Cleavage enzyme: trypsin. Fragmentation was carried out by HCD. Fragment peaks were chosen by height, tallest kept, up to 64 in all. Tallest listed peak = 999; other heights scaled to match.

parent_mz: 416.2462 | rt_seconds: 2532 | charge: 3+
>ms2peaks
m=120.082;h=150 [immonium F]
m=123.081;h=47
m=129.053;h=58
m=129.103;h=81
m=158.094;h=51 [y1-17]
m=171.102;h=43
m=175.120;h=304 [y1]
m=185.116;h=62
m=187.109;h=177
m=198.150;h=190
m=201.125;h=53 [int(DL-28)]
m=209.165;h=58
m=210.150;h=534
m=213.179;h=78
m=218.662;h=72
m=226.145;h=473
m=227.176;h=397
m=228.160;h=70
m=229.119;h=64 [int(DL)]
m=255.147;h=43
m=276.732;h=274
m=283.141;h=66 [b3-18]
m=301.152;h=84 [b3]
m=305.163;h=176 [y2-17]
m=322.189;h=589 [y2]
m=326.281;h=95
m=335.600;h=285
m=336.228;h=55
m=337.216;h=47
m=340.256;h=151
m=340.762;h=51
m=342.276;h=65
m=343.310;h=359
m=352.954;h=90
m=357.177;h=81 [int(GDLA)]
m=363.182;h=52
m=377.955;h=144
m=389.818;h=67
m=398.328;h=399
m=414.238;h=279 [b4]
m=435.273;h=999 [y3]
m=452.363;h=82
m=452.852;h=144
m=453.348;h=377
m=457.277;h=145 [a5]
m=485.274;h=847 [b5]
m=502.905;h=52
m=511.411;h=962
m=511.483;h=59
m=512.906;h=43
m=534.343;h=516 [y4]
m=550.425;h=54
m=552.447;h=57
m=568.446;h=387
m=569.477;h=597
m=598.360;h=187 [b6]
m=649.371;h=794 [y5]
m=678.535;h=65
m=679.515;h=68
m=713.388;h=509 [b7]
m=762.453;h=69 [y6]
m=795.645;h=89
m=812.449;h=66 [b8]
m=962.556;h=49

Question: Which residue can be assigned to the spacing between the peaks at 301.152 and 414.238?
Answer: Gap: 113.086 | Match: leucine or isoleucine (L/I) | Residue mass: 113.084

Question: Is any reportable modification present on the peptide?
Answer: Modifications to report: none.

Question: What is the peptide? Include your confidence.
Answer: KGDLALDVLFR, firm, 99%

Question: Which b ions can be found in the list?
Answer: b3, b4, b5, b6, b7 and b8.

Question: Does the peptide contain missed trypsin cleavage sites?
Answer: The number of missed sites is 1: after K1.